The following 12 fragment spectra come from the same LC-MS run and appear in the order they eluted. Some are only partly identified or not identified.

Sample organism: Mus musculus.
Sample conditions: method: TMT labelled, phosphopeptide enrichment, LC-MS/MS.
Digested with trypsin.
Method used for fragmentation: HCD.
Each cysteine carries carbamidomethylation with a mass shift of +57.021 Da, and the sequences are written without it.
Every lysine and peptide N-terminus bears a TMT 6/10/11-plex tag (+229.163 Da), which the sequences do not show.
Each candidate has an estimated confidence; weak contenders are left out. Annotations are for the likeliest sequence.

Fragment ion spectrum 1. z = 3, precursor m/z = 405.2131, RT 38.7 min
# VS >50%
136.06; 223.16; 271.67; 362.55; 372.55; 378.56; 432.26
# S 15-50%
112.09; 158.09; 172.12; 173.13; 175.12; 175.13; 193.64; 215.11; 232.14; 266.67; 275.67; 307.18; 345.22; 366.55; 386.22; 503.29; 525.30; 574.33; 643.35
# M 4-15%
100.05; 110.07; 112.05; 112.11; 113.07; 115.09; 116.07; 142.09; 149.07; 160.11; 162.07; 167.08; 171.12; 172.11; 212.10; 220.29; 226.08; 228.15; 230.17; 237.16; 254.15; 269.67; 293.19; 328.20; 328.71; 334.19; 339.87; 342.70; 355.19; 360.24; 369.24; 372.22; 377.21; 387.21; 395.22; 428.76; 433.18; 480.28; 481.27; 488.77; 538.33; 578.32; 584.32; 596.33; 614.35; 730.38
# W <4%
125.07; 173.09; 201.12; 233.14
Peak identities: 112.09 imm. R-NH3; 158.09 y1-NH3; 173.13 internal SL-CO; 175.12 y1; 193.64 b1^2; 201.12 internal SL; 215.11 y2-NH3; 228.15 b2-H2O^2; 230.17 whole tag; 232.14 y2; 237.16 b2^2; 271.67 b3-H3PO4^2; 307.18 b4-H3PO4^2; 328.20 y3-NH3; 342.70 b5-H3PO4^2; 345.22 y3; 372.55 parent-H3PO4^3; 386.22 b6-H3PO4^2; 432.26 y4; 503.29 y5; 574.33 y6; 643.35 y7-H3PO4; 730.38 y8-H3PO4
Peptide: RSS[+79.9663]AASLGR
Posterior probability: 95%
Could also be: RS[+79.9663]SAASLGR (confidence 5%)
Positional isomers that this scan does not fully resolve.
Mods: phosphorylation on S3; Source protein: Arf-GAP with GTPase, ANK repeat and PH domain-containing protein 2 (Agap2, Q3UHD9); Species: Mus musculus

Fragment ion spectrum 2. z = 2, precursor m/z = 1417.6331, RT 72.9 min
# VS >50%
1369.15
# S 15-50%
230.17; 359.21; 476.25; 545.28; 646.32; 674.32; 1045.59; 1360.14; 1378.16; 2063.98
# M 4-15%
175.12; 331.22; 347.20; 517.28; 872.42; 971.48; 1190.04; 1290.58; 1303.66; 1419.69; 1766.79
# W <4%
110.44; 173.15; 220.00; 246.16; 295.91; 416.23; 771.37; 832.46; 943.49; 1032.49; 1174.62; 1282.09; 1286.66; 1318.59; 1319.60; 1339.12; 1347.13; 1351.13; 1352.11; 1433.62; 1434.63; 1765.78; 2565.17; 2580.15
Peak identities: 175.12 y1; 230.17 whole tag; 246.16 y2; 331.22 a1; 347.20 y3; 359.21 b1; 416.23 b2; 476.25 y4; 517.28 a3; 545.28 b3; 646.32 a4; 674.32 b4; 771.37 b5; 872.42 b6; 943.49 a7; 971.48 b7; 1045.59 y7; 1174.62 y8; 1303.66 y9; 1318.59 b10-H3PO4; 1319.60 b10-H3PO4 isotope; 1433.62 b11-H3PO4
Peptide: EGEEPTVYS[+79.9663]DDEEPKDETAR
Posterior probability: 99%
Could also be: -
Mods: phosphorylation on S9; Source protein: Membrane-associated progesterone receptor component 1 (Pgrmc1, O55022); Species: Mus musculus

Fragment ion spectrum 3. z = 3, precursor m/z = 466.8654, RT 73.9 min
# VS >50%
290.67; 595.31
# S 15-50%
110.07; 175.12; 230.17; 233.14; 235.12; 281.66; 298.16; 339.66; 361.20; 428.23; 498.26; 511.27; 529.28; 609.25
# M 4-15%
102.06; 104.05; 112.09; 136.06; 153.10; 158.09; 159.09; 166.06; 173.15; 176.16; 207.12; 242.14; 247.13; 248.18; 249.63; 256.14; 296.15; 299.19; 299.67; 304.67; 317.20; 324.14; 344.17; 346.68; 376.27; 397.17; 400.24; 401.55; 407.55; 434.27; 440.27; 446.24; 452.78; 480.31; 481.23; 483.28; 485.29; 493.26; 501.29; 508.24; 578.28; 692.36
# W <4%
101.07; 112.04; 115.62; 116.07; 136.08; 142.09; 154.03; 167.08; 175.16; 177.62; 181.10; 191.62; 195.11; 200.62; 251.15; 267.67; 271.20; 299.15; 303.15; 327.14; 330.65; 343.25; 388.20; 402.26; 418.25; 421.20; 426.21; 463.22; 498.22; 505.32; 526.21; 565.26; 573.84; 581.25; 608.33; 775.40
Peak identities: 102.06 imm. E; 110.07 imm. H; 112.09 imm. R-NH3; 158.09 y1-NH3; 159.09 imm. W; 175.12 y1; 195.11 internal PP; 207.12 internal PH-CO; 230.17 whole tag; 235.12 internal PH; 249.63 y3^2; 296.15 internal HW-CO; 298.16 y4^2; 324.14 internal HW; 344.17 y2-NH3; 346.68 y5^2; 361.20 y2; 388.20 y6-H3PO4^2; 397.17 b1; 421.20 internal PHW; 428.23 b2-H3PO4; 481.23 y3-NH3; 498.22 a2; 498.26 y3; 526.21 b2; 578.28 y4-NH3; 595.31 y4; 609.25 b3-H3PO4; 692.36 y5; 775.40 y6-H3PO4
Peptide: S[+79.9663]ET[+79.9663]PPHWR
Posterior probability: 99%
Could also be: -
Mods: phosphorylation on S1 and phosphorylation on T3; Source protein: Peptidyl-prolyl cis-trans isomerase G (Ppig, A2AR02); Species: Mus musculus

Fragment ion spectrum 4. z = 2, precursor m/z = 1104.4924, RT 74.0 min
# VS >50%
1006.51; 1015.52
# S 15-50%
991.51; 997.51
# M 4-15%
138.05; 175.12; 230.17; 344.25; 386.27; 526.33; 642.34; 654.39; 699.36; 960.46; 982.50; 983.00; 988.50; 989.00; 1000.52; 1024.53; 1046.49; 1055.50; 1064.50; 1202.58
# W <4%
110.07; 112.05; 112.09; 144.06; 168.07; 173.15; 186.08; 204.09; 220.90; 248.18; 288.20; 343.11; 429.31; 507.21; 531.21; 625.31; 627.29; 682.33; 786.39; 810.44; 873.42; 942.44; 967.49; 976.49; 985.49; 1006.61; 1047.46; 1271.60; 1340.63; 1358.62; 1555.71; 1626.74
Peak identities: 112.09 imm. R-NH3; 175.12 y1; 230.17 whole tag; 288.20 y2; 386.27 b1; 429.31 a2; 526.33 b3-H3PO4; 625.31 y5-NH3; 642.34 y5; 654.39 b4-H3PO4; 682.33 y6-NH3; 699.36 y6; 786.39 y7; 873.42 y8; 942.44 y9-H2O; 960.46 y9; 1055.50 parent-H3PO4^2; 1202.58 y11; 1271.60 y12-H3PO4; 1358.62 y13-H3PO4
Peptide: RAS[+79.9663]QSS[+79.9663]LESSSGPPCIR
Posterior probability: 85%
Could also be: RAS[+79.9663]QS[+79.9663]SLESSSGPPCIR (confidence 10%)
Positional isomers that this scan does not fully resolve.
Mods: phosphorylation on S3 and phosphorylation on S6; Source protein: Regulating synaptic membrane exocytosis protein 1 (Rims1, Q99NE5); Species: Mus musculus

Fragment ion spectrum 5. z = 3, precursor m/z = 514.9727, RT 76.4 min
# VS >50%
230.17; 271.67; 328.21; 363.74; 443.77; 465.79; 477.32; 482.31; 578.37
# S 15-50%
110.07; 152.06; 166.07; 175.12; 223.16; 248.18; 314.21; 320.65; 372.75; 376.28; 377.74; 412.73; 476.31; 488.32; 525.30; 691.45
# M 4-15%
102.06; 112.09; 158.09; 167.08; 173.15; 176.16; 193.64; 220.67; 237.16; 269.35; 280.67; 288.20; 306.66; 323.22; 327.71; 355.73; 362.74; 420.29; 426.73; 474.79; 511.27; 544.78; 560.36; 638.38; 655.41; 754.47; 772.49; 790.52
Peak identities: 112.09 imm. R-NH3; 193.64 b1^2; 230.17 whole tag; 237.16 b2^2; 271.67 b3-H3PO4^2; 320.65 b3^2; 328.21 b4-H3PO4^2; 376.28 y1; 377.74 b5-H3PO4^2; 426.73 b5^2; 477.32 y2; 482.31 parent-H3PO4^3; 560.36 y3-H2O; 578.37 y3; 655.41 b4-H3PO4; 691.45 y4; 754.47 b5-H3PO4; 790.52 y5
Peptide: RSS[+79.9663]LVITTK
Posterior probability: 85%
Could also be: RS[+79.9663]SLVITTK (confidence 15%)
Positional isomers that this scan does not fully resolve.
Mods: phosphorylation on S3

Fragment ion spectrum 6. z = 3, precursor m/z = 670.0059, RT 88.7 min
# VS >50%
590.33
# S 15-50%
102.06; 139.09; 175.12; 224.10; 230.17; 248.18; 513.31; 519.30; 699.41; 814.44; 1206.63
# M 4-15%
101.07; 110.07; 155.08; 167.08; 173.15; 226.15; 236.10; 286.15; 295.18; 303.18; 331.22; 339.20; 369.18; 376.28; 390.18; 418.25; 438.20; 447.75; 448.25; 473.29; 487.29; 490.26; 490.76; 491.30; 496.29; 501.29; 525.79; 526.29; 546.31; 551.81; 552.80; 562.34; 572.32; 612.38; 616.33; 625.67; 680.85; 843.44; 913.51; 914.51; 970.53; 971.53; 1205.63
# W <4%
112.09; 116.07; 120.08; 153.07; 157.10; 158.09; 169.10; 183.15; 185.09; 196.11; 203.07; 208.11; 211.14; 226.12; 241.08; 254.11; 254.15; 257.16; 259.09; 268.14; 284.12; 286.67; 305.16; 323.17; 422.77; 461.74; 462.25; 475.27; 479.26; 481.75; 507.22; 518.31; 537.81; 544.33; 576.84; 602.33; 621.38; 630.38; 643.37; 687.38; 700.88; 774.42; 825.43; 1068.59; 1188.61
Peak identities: 101.07 imm. Q; 112.09 imm. R-NH3; 155.08 internal PG; 157.10 internal GV; 158.09 y1-NH3; 167.08 internal PS-H2O; 169.10 internal AP; 175.12 y1; 183.15 internal PL-CO; 185.09 internal PS; 203.07 internal DS; 211.14 internal PL; 230.17 whole tag; 254.15 internal PGV; 257.16 y4^2; 286.15 y2-NH3; 303.18 y2; 331.22 b1; 339.20 internal PLQ; 369.18 internal PGVD; 418.25 b2; 448.25 y8-H2O^2; 491.30 a3; 496.29 y4-NH3; 501.29 b3-H2O; 513.31 y4; 519.30 b3; 562.34 a4; 572.32 b4-H2O; 590.33 b4; 612.38 y5; 687.38 b5; 699.41 y6; 774.42 b6; 814.44 y7; 843.44 b7-H3PO4; 913.51 y8; 914.51 y8 isotope; 970.53 y9
Peptide: TSTAPSS[+79.9663]PGVDSVPLQR
Posterior probability: 95%
Could also be: -
Mods: phosphorylation on S7; Source protein: Catenin delta-2 (Ctnnd2, O35927); Species: Mus musculus

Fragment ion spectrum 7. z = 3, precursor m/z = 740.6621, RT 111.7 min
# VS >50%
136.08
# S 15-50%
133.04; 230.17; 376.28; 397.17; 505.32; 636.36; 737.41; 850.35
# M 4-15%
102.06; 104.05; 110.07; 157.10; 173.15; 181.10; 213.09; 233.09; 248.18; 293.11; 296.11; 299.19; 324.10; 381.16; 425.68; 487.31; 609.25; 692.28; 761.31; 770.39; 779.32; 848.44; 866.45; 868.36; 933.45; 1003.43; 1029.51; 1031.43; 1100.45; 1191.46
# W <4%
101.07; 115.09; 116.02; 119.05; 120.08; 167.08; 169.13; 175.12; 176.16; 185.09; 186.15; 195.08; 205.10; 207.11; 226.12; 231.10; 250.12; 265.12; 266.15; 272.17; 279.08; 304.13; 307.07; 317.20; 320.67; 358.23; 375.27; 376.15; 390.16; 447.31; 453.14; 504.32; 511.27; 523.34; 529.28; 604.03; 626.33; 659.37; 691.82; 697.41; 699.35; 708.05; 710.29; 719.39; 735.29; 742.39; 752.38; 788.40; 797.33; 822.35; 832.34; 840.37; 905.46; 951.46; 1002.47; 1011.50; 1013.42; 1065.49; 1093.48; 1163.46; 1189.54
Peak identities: 102.06 imm. E; 104.05 imm. M; 133.04 imm. C(cam); 136.08 imm. Y; 185.09 internal PD-CO; 213.09 internal PD; 230.17 whole tag; 231.10 internal ET; 265.12 internal YE-CO; 293.11 internal YE; 296.11 internal YC-CO; 324.10 internal YC; 376.28 y1; 397.17 b1; 453.14 internal CYE; 487.31 y2-H2O; 505.32 y2; 511.27 b3-H3PO4; 609.25 b3; 636.36 y3; 692.28 b4-H2O; 699.35 b5-H3PO4; 710.29 b4; 719.39 y4-H2O; 737.41 y4; 770.39 b6-H3PO4; 779.32 b5-H2O; 797.33 b5; 840.37 a6; 848.44 y5-H2O; 850.35 b6-H2O; 866.45 y5; 868.36 b6; 933.45 b7-H3PO4; 1003.43 a7; 1011.50 y6-H2O; 1013.42 b7-H2O; 1029.51 y6; 1031.43 b7; 1093.48 b8-H3PO4; 1163.46 a8; 1189.54 y7; 1191.46 b8
Peptide: S[+79.9663]PDTSAYCYETMEK
Posterior probability: 99%
Could also be: -
Mods: phosphorylation on S1; Source protein: Microtubule-associated protein 1B (Map1b, P14873); Species: Mus musculus

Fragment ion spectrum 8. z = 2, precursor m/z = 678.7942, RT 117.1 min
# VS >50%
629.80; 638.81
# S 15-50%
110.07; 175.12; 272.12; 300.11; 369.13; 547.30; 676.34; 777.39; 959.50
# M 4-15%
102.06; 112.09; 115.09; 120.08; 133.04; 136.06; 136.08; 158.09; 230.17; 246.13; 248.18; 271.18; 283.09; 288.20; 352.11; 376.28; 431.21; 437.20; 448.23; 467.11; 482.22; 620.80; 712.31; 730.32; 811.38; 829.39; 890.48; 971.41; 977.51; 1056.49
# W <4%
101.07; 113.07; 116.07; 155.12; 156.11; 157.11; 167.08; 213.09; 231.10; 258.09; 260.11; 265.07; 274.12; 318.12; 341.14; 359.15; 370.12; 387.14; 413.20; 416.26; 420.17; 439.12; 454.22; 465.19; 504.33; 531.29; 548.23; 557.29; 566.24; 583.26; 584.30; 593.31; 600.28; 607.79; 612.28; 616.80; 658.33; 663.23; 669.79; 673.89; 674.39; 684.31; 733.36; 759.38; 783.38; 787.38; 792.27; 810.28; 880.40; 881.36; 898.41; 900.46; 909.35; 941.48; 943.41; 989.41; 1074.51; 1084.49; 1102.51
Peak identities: 112.09 imm. R-NH3; 133.04 imm. C(cam); 157.11 y1-H2O; 158.09 y1-NH3; 175.12 y1; 230.17 whole tag; 318.12 y2-NH3; 431.21 y3-NH3; 448.23 y3; 547.30 y4; 629.80 parent-H3PO4^2; 669.79 parent-H2O^2; 1084.49 b7-H3PO4
Peptide: M[+15.9949]VS[+79.9663]S[+79.9663]VLCR
Posterior probability: 85%
Could also be: something else (confidence 15%)
Mods: oxidation on M1, phosphorylation on S3 and phosphorylation on S4

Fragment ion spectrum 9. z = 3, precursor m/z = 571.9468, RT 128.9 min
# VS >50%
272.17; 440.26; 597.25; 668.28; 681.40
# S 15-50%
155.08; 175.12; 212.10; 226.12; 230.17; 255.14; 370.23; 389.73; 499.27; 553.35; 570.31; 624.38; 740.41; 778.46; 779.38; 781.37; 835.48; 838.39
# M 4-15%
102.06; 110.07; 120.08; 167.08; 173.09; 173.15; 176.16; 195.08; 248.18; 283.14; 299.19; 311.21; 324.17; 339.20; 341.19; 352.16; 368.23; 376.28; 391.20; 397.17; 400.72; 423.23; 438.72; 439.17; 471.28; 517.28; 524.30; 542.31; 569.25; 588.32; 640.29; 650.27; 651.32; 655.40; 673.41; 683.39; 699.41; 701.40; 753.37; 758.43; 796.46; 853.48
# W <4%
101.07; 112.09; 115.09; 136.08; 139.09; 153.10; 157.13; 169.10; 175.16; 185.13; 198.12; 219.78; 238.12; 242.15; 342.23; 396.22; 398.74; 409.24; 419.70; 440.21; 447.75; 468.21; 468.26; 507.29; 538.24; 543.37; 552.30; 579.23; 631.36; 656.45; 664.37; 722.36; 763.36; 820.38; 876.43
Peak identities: 102.06 imm. E; 112.09 imm. R-NH3; 155.08 internal GP; 157.13 internal AL-CO; 175.12 y1; 185.13 internal AL; 212.10 internal GPG; 226.12 internal PGA; 230.17 whole tag; 242.15 internal ALG; 255.14 y2-NH3; 272.17 y2; 283.14 internal GPGA; 339.20 internal ALGP; 341.19 y3-H3PO4; 370.23 b2-H3PO4; 389.73 y8-H3PO4^2; 397.17 b1; 438.72 y8^2; 439.17 y3; 440.21 a2; 440.26 y4-H3PO4; 468.21 b2; 499.27 b3-H3PO4; 538.24 y4; 553.35 y5-H3PO4; 569.25 a3; 570.31 b4-H3PO4; 579.23 b3-H2O; 597.25 b3; 624.38 y6-H3PO4; 640.29 a4; 650.27 b4-H2O; 651.32 y5; 668.28 b4; 681.40 y7-H3PO4; 683.39 b5-H3PO4; 722.36 y6; 740.41 b6-H3PO4; 753.37 a5; 763.36 b5-H2O; 778.46 y8-H3PO4; 779.38 y7; 781.37 b5; 820.38 b6-H2O; 835.48 y9-H3PO4; 838.39 b6; 876.43 y8
Peptide: S[+79.9663]AEALGPGALVS[+79.9663]PR
Posterior probability: 99%
Could also be: -
Mods: phosphorylation on S1 and phosphorylation on S12; Source protein: Rho GTPase-activating protein 23 (Arhgap23, Q69ZH9); Species: Mus musculus

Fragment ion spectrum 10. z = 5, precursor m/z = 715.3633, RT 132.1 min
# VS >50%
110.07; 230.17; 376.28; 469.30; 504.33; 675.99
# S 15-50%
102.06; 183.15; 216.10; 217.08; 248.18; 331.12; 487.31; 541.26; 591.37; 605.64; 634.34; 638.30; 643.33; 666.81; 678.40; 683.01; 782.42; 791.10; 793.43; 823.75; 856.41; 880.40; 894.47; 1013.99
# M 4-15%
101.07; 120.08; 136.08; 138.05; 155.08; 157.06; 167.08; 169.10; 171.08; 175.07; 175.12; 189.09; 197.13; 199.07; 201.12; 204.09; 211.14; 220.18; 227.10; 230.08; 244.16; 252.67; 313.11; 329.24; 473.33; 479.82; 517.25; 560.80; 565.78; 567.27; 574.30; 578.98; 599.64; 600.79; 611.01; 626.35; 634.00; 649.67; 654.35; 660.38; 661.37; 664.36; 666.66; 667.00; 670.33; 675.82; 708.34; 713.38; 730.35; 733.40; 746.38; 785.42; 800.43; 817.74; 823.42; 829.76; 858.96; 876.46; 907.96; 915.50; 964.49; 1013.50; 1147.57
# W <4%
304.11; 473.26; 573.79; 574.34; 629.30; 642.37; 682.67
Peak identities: 101.07 imm. Q; 102.06 imm. E; 110.07 imm. H; 157.06 internal SS-H2O; 175.07 internal SS; 183.15 internal LP-CO; 189.09 internal TD-CO; 199.07 internal TD-H2O; 211.14 internal LP; 216.10 internal TN; 217.08 internal TD; 230.08 internal ND; 230.17 whole tag; 244.16 y2-NH3^2; 252.67 y2^2; 304.11 internal TDS; 313.11 internal TND-H2O; 329.24 b1; 331.12 internal TND; 376.28 y1; 469.30 b3-H3PO4; 487.31 y2-NH3; 504.33 y2; 541.26 internal PITND; 565.78 b8^2; 567.27 b3; 574.34 y3-NH3; 591.37 y3; 638.30 b12^3; 654.35 internal PITNDI; 660.38 y4-H2O; 661.37 y4-NH3; 675.99 b13^3; 678.40 y4; 708.34 b14^3; 782.42 b6-H3PO4; 793.43 y5; 817.74 b17^3; 876.46 y6-H2O; 880.40 b6; 894.47 y6; 907.96 b12-H3PO4^2; 964.49 b13-H3PO4^2; 1013.50 b13^2
Peptide: VGT[+79.9663]PTDIHS[+79.9663]EKELPITNDITDSSQK
Posterior probability: 95%
Could also be: -
Mods: phosphorylation on T3 and phosphorylation on S9; Source protein: Ankyrin-2 (Ank2, Q8C8R3); Species: Mus musculus

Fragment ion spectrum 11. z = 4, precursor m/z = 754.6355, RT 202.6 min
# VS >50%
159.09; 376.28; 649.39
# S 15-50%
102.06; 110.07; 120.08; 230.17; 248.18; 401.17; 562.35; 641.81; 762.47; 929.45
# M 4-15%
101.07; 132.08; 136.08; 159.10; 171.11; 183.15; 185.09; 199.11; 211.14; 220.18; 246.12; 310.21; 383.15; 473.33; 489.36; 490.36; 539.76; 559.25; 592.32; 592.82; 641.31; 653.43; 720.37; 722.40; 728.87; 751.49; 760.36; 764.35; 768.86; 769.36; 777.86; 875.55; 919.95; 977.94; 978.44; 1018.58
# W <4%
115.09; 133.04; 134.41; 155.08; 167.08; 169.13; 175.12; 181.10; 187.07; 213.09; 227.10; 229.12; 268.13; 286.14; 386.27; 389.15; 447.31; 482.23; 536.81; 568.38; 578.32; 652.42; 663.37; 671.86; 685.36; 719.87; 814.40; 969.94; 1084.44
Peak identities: 101.07 imm. Q; 159.09 imm. W; 167.08 internal SP-H2O; 171.11 internal PT-CO; 181.10 internal PT-H2O; 185.09 internal SP; 199.11 internal PT; 230.17 whole tag; 268.13 internal SPT-H2O; 286.14 internal SPT; 376.28 y1; 386.27 b1; 389.15 internal SDW; 401.17 internal PTSD; 539.76 b8-H2O^2; 562.35 y2; 568.38 b3-H2O; 592.32 b10-H3PO4^2; 641.31 b10^2; 641.81 b10^2 isotope; 649.39 y3; 685.36 b11-H3PO4^2; 728.87 b12-H3PO4^2; 762.47 y4; 768.86 b12-H2O^2; 777.86 b12^2; 875.55 y5; 977.94 b16^2
Peptide: RLSNASAS[+79.9663]GQWSPTSDWILSWK
Posterior probability: 55%
Could also be: RLSNAS[+79.9663]ASGQWSPTSDWILSWK (confidence 30%); something else (confidence 15%)
Positional isomers that this scan does not fully resolve.
Source protein: Protein HID1 (Hid1, Q8R1F6); Species: Mus musculus

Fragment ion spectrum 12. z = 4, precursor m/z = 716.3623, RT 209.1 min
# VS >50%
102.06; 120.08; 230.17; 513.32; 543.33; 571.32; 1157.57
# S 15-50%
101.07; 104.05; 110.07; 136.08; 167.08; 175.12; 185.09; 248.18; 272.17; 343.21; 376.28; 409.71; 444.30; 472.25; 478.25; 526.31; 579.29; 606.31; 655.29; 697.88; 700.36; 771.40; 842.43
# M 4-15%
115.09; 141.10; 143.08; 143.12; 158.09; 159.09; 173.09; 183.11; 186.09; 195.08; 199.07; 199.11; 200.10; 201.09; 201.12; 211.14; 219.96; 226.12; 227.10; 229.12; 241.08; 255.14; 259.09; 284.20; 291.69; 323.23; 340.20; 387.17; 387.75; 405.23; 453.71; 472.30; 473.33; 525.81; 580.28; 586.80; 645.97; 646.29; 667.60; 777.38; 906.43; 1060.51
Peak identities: 101.07 imm. Q; 102.06 imm. E; 104.05 imm. M; 158.09 y1-NH3; 175.12 y1; 230.17 whole tag; 255.14 y2-NH3; 272.17 y2; 284.20 internal GLL; 343.21 y3; 387.17 internal PSMA; 444.30 b2; 472.25 y4; 513.32 b3-H3PO4; 571.32 y5; 579.29 y11^2; 700.36 y6; 771.40 y7; 777.38 b5-H2O; 842.43 y8; 1060.51 y10; 1157.57 y11
Peptide: TLS[+79.9663]PSEEAQGLLGLPSMAAEVEAPR
Posterior probability: 98%
Could also be: -
Mods: phosphorylation on S3; Source protein: 3',5'-cyclic-AMP phosphodiesterase 4A (Pde4a, O89084); Species: Mus musculus